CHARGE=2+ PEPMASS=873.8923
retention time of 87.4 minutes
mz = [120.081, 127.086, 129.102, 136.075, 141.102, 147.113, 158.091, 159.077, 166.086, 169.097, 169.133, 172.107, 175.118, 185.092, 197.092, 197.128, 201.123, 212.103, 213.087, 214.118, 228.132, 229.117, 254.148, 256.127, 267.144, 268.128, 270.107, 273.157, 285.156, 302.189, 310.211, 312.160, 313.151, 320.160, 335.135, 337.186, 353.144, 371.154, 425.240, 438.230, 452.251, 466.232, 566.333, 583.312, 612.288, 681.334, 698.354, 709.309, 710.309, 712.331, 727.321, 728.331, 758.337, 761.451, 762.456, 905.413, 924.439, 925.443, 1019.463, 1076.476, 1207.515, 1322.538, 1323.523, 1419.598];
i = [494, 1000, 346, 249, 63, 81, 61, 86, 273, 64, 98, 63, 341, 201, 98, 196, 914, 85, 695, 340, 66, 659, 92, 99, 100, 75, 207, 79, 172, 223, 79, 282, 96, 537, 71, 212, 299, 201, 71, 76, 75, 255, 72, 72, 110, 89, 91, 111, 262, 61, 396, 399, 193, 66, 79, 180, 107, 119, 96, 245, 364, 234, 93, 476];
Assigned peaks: 120.081: imm(F), 136.075: imm(Y), 158.091: y1-NH3, 169.133: internal VP-CO, 175.118: y1, 185.092: internal PD-CO, 197.128: internal VP, 201.123: a2, 213.087: internal PD, 229.117: b2, 310.211: internal LVP, 425.240: b4, 466.232: y3, 710.309: y11^2+, 728.331: b7, 758.337: y5, 905.413: y6, 1019.463: y7, 1076.476: y8, 1207.515: y9, 1322.538: y10, 1419.598: y11
Possible sequences:
  DLVPDMGNFYEQYR: 0.99
Molecular formula: C78H111N19O25S | Monoisotopic mass: 1745.7719 Da | Error: -1.1 ppm | Matched intensity: 49% | Bonds covered: 10 of 13 | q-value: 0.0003 | Organism: Phaeodactylum tricornutum

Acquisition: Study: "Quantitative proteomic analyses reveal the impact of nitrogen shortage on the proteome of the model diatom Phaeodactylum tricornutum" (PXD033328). Sample species: Phaeodactylum tricornutum. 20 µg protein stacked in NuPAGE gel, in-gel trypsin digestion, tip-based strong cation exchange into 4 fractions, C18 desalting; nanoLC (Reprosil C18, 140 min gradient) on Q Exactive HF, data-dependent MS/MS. Experimental condition: strain: Pt1 CCMP2561; material: cells; time: 7 days. Proteolytic enzyme: trypsin. Note that the data were acquired on Q Exactive HF with HCD fragmentation.